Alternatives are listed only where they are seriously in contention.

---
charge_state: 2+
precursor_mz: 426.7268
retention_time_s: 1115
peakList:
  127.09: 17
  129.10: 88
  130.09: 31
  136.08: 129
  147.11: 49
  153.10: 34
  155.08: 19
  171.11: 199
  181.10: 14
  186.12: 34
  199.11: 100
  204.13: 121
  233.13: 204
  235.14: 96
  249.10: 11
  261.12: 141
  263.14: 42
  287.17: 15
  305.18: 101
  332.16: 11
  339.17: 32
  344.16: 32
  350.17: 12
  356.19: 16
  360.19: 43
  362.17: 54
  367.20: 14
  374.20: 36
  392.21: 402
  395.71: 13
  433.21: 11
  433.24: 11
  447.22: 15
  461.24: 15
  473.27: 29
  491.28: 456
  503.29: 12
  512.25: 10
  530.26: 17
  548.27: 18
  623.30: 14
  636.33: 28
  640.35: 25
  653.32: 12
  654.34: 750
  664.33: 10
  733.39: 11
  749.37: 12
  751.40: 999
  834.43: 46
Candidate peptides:
1) TPYVSTGK	0.99
Mods: none
Molecular formula: C38H61N9O13
Precursor mass error: +0.2 ppm
Matched intensity: 94%
Bonds covered: 7 of 7
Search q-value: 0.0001
Annotated peaks: 129.10 (y1-H2O), 130.09 (y1-NH3), 136.08 (imm Y), 147.11 (y1), 171.11 (a2), 181.10 (b2-H2O), 186.12 (y2-H2O), 199.11 (b2), 204.13 (y2), 233.13 (PY-CO internal), 235.14 (YV-CO internal), 261.12 (PY internal), 263.14 (YV internal), 287.17 (y3-H2O), 305.18 (y3), 332.16 (YVS-H2O internal), 344.16 (b3-H2O), 350.17 (YVS internal), 360.19 (PYV internal), 362.17 (b3), 367.20 (y7-H2O++), 374.20 (y4-H2O), 392.21 (y4), 433.24 (a4), 447.22 (PYVS internal), 461.24 (b4), 473.27 (y5-H2O), 491.28 (y5), 530.26 (b5-H2O), 548.27 (b5), 636.33 (y6-H2O), 654.34 (y6), 733.39 (y7-H2O), 751.40 (y7)

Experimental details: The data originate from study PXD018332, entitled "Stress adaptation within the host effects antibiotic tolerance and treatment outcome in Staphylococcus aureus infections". The sample was sourced from Staphylococcus aureus. Recorded for this sample: extract: insoluble protein fraction, trypsin digest. Cleaved with trypsin. The data come from Q Exactive.